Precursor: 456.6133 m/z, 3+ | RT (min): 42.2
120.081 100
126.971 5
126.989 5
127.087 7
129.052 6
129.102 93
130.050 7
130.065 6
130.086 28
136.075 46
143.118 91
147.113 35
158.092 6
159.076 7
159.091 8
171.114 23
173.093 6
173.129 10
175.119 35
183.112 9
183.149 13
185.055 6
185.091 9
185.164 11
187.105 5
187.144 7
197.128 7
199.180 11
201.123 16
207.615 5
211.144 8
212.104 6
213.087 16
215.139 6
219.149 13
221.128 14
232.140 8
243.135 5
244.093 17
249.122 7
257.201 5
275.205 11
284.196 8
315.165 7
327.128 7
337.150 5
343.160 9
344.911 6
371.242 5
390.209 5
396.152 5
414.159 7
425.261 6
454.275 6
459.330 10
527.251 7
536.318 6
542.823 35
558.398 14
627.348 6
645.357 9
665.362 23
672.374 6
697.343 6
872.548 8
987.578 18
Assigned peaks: y1 at 147.113, y2 at 275.205, y4 at 459.330, y5 at 558.398, y8 at 872.548, y9 at 987.578, y10(2+) at 542.823, b2 at 171.114, b3 at 284.196, b7 at 697.343, y1-18 at 129.102, y1-17 at 130.086, y7-17(2+) at 371.242, a2 at 143.118, internal-NSI at 315.165, internal-PDN at 327.128, internal-PDNS at 414.159
Ranked matches:
- GILPDNSIVAIKK (75%)
- GLLPDNSIVAIKK (25%)
These differ only by I and L, which have the same mass.
Neutral mass: 1366.818 Da

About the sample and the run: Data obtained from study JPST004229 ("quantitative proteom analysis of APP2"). Species sampled: Arabidopsis thaliana. The study examines how Rubisco large subunit (RbcL) in Arabidopsis is processed at its N-terminus by chloroplast aminopeptidases (MetAP1C, AMPP2) and the acetyltransferase GNAT7. It asks how disrupting this pathway affects Rubisco assembly, stimulation and stability. This dataset is a quantitative proteome analysis related to AMPP2. Protease for the digest: trypsin. Peptides were fragmented with HCD and the spectra were recorded on Orbitrap Exploris 480.